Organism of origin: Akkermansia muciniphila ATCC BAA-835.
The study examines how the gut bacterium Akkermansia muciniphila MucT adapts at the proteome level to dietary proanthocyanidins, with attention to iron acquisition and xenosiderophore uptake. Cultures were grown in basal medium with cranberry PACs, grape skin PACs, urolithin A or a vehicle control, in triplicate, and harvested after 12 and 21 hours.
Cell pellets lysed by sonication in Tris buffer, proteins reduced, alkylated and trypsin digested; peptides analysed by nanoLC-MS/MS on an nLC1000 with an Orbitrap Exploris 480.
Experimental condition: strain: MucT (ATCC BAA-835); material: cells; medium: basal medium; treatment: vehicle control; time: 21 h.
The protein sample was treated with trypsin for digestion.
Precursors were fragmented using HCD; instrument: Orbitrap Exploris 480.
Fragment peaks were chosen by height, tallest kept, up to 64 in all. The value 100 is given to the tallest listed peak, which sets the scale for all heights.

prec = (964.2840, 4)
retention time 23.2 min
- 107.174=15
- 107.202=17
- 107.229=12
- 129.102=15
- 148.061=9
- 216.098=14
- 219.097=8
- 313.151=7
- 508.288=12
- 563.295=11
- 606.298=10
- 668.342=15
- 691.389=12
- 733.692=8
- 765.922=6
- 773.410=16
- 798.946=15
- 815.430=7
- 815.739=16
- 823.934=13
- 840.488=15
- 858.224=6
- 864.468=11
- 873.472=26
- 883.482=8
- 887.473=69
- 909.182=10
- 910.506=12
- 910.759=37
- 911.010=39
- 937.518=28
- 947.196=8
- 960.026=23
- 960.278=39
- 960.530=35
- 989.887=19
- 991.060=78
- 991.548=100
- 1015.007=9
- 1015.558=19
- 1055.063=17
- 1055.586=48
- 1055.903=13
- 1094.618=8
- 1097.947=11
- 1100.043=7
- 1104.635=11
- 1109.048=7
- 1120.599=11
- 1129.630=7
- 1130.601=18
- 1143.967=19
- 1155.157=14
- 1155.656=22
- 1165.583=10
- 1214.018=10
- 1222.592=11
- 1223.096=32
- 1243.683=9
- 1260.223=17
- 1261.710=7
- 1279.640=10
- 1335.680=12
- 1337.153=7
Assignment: TNPLHKWKDSQPLTVKPSSLPQKLDKPALGPNYR
ID confidence: 90%
PTMs: none
Calculated monoisotopic mass: 3853.1003 Da
Species: Akkermansia muciniphila
Stretches of unproven order: T1-N2, L4-H5, W7-D9, S10-Q11, P12-L13, P17-L20, P21-K23, P27-L29, G30-R34
Labelled peaks:
606.298  y5
887.473  y8
1015.558  y9
508.288  y9(2+)
1130.601  y10
1243.683  y11
798.946  y14(2+)
991.060  y18(2+)
1104.635  y20(2+)
1155.157  y21(2+)
1260.223  y23(2+)
840.488  y23(3+)
1097.947  y29(3+)
910.506  y32(4+)
216.098  b2
313.151  b3
563.295  b5
691.389  b6
1120.599  b9
1335.680  b11
668.342  b11(2+)
773.410  b13(2+)
823.934  b14(2+)
873.472  b15(2+)
937.518  b16(2+)
1129.630  b20(2+)
947.196  b25(3+)
989.887  b26(3+)
815.430  b14-17(2+)
864.468  b15-18(2+)
960.026  precursor-17(4+)
910.759  y32(4+) iso1
911.010  y32(4+) iso2
960.278  precursor-17(4+) iso1
960.530  precursor-17(4+) iso2
1155.656  y21(2+) iso1